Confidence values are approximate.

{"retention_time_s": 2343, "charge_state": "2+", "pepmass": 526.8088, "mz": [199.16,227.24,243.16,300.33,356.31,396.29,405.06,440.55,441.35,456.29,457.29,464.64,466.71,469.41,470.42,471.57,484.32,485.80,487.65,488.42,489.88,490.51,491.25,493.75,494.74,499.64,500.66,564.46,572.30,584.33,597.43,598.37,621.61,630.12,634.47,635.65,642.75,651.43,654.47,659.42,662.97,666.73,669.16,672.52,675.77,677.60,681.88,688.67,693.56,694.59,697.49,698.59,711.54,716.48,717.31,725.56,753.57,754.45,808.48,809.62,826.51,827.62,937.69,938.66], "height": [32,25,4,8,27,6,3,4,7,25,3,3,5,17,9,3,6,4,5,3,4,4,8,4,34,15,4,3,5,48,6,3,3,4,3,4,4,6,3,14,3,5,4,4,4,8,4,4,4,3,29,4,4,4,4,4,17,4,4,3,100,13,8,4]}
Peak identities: 300.33 [y3], 456.29 [y4], 584.33 [y5], 697.49 [y6], 826.51 [y7], 227.24 [b2], 356.31 [b3], 469.41 [b4], 597.43 [b5], 753.57 [b6], 937.69 [b8], 808.48 [y7-H2O], 199.16 [a2], 441.35 [a4], 725.56 [a6], 457.29 [y4 isotope], 698.59 [y6 isotope], 754.45 [b6 isotope], 827.62 [y7 isotope], 938.66 [b8 isotope]
Interpretation: IIEIQRPSP
Conf.: confident
Chemical formula: C47H81N13O14
Calculated monoisotopic mass: 1051.6026 Da
Intensity explained: 62%
Cleavages seen: 6 of 8
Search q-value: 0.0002
Protein match: IQ motif and ubiquitin domain containing (IQUB, A0A4X1VWW1)
Protein positions: 792-800
Residues whose order the peaks leave open: P7-S8

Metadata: Organism of origin: Sus scrofa domesticus. The sample: strain: Pietrain; material: ejaculated spermatozoa; health: mature fertile; fraction: gel band 3; extract: SDS extraction, SDS-PAGE in-gel tryptic digest. Cleavage enzyme: trypsin. The mass spectrometer used was LTQ Orbitrap Velos, with CID as the fragmentation method. Expect fragment mass errors of up to 0.5 m/z.